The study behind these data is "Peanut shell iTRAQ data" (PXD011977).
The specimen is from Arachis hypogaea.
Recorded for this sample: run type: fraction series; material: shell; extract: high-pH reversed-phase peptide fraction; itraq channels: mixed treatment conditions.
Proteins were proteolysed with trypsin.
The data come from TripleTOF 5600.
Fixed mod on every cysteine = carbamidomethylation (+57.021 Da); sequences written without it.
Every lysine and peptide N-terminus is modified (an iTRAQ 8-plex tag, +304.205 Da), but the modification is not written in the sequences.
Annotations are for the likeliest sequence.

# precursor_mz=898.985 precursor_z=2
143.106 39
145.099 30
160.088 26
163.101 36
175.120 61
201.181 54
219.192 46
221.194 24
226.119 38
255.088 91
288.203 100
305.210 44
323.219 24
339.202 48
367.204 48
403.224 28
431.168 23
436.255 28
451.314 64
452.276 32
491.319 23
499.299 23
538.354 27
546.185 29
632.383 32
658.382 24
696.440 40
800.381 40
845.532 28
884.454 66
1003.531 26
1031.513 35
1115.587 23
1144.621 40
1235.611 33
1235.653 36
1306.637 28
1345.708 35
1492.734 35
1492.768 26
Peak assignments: 175.120 y1 | 1306.637 y11 | 491.319 b2
ID: SVFGSEVELPWSR
ID confidence: tentative, 60%
Lower-ranked matches: FSGLDASNYSK (doubtful, 5%)
More than one sequence is compatible with the scan.